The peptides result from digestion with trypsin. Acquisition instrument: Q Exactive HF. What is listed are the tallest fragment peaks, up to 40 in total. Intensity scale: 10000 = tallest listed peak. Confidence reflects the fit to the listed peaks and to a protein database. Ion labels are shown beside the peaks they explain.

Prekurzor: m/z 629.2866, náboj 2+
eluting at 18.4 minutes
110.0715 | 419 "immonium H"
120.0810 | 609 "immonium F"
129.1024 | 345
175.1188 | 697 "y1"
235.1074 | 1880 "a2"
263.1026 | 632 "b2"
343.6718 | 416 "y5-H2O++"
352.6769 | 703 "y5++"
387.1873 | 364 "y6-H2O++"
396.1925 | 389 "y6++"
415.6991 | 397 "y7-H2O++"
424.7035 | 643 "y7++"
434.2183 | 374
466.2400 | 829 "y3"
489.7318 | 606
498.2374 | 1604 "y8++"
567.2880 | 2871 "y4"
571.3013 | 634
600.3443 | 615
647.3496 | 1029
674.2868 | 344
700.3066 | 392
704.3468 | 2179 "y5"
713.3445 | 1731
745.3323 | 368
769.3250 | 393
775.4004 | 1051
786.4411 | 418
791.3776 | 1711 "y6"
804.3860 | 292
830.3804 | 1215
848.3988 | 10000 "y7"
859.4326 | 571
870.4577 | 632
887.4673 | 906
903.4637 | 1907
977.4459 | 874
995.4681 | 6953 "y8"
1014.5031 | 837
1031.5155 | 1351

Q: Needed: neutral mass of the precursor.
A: The value is 1256.559 Da, the product of (m/z − 1.00728) and 2.

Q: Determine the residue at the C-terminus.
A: That is arginine (R).

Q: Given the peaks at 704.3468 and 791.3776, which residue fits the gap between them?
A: gap=87.0308; residue=serine (S); residue mass=87.0320

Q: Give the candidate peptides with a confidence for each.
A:
#1 DFFGSHTYQR - 0.99
Apparently also in the isolation window: MIGWLNHQQQSAATAAR/3 at m/z 628.31, with y7 647.3496, y8 775.4004, y9 903.4637, y10 1031.5155